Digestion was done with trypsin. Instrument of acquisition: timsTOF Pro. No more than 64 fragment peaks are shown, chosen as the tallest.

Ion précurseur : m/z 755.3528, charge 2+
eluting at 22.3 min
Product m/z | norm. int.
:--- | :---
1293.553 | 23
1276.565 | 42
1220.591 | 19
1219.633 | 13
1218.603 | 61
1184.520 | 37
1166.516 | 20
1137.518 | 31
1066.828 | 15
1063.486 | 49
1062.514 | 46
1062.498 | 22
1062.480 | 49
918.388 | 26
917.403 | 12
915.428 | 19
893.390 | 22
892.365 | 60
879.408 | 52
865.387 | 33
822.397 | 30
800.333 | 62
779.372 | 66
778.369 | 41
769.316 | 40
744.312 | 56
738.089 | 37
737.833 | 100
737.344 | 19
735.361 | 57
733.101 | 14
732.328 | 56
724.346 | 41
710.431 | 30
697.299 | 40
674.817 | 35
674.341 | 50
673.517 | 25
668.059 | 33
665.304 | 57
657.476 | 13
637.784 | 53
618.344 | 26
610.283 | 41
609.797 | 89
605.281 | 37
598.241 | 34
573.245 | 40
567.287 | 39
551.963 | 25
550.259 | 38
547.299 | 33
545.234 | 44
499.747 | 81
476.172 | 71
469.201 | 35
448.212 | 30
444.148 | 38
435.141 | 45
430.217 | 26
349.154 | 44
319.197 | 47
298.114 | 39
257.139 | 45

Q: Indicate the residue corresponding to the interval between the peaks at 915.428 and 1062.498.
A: Between the peaks lies a gap of 147.070, matching phenylalanine (F), for which the residue mass is 147.068.

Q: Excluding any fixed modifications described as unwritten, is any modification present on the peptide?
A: Yes, it carries carbamidomethylation on C7.

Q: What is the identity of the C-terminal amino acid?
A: K (lysine).

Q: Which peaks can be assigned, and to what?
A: 319.197 y3, 547.299 y5, 618.344 y6, 778.369 y7, 915.428 y8, 1062.498 y9, 1218.603 y11, 609.797 y11^2, 349.154 b3, 448.212 b4, 732.328 b6, 892.365 b7, 1062.480 b9, 665.304 y12-17^2, 637.784 b11-18^2, 1063.486 b9 iso1

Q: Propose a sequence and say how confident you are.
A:
1. YQGVFHC[Carbamidomethyl]AVETAK - 0.99

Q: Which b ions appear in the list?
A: b3, b4, b6, b7 and b9.